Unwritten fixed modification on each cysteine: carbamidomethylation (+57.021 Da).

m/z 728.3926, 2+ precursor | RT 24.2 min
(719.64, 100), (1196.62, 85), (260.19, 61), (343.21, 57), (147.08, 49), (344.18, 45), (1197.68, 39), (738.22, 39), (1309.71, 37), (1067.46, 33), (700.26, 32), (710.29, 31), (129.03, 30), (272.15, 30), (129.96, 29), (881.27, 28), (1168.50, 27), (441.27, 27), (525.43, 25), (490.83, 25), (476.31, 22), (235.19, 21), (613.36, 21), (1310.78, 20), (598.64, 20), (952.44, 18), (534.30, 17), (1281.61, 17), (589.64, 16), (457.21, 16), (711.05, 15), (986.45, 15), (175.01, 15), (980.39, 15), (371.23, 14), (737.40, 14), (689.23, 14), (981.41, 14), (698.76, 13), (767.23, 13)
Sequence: RPSPLSENVSELK
Match probability: 0.99
Formula: C62H106N18O22; Calculated mass: 1454.7729 Da; Precursor error: -1.6 ppm; Backbone bonds with an ion: 6 of 12; Source protein: Cell division cycle-associated protein 3 (CDCA3, Q99618); Location: 220-232; Taxon: Homo sapiens; Residues whose order the peaks leave open: R1-E7
Marked peaks: 129.03: a1, 147.08: y1, 260.19: y2, 371.23: y3-H2O, 441.27: b8++, 476.31: y4, 490.83: b9++, 534.30: b5-NH3, 689.23: y6, 719.64: p-H2O++, 980.39: b9, 1067.46: b10, 1196.62: b11, 1197.68: b11 isotope, 1281.61: y12-H2O or a12, 1309.71: b12, 1310.78: b12 isotope

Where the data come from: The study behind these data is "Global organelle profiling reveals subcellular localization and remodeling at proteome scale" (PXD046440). Organisms in this study: Homo sapiens and Human coronavirus OC43. Recorded for this sample: strain: HEK293; material: cells. Digestion protease: trypsin. The mass spectrometer used was Orbitrap Fusion Lumos, with HCD as the fragmentation method. Fragment m/z values are accurate only to about 0.5.